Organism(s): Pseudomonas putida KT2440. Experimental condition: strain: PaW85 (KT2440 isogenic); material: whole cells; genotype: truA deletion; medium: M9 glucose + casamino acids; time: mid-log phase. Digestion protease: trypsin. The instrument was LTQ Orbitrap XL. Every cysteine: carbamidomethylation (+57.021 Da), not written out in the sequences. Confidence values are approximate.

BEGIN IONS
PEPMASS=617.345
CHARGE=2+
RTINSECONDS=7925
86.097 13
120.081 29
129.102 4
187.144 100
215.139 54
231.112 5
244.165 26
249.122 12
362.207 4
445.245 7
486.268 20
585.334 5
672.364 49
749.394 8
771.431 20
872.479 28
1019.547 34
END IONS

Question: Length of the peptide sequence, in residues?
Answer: It has 12 residues.

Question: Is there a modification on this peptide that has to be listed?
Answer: No, there is none to report.

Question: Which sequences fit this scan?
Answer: TLFTVSVGGQPK 99%

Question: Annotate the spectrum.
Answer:
86.097 → immonium L/I
120.081 → immonium F
129.102 → y1-H2O
187.144 → a2
215.139 → b2
231.112 → internal FT-H2O
244.165 → y2
249.122 → internal FT
362.207 → b3
445.245 → b4-H2O
486.268 → y5
585.334 → y6
672.364 → y7
771.431 → y8
872.479 → y9
1019.547 → y10

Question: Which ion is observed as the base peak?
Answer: You are looking at a2 at m/z 187.144, which corresponds to the first 2 residues (TL), charge 1+, minus CO.

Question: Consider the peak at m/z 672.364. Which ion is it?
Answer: The peak at m/z 672.364 belongs to y7, i.e. the last 7 residues (SVGGQPK), charge 1+.